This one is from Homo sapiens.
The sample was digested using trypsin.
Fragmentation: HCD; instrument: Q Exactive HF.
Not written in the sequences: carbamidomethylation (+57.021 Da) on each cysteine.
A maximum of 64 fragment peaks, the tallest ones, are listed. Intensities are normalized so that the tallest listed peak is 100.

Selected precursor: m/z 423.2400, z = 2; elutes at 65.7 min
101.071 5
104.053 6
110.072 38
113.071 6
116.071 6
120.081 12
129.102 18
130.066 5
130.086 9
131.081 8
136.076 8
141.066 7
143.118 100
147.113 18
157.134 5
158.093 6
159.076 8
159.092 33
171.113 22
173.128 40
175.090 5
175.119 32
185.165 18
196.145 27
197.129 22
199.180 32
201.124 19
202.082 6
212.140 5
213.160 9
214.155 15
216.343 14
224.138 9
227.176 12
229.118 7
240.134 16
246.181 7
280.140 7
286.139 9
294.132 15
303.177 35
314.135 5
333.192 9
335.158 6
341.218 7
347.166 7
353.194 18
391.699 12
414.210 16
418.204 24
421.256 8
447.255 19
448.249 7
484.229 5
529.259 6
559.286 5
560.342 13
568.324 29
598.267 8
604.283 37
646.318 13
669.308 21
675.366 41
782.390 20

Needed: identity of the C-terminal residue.
Lysine (K).

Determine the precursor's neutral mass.
844.465 Da, where the mass equals 2 times (m/z − 1.00728).

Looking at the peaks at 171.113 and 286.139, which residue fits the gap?
Gap: 115.026 | Match: aspartate (D) | Residue mass: 115.027

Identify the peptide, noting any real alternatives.
GLDISNVK
Probability: 0.99
Lower-ranked matches: nothing close

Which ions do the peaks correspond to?
- 129.102: y1-H2O
- 130.086: y1-NH3
- 143.118: a2
- 147.113: y1
- 171.113: b2
- 246.181: y2
- 286.139: b3
- 447.255: y4
- 560.342: y5
- 675.366: y6
Likely interfering peptide: GTVIIIANHGDR/3 at m/z 422.57, with b2 159.076, y1 175.119, y3 347.166, y4 484.229, y5 598.267, y6 669.308, y7 782.390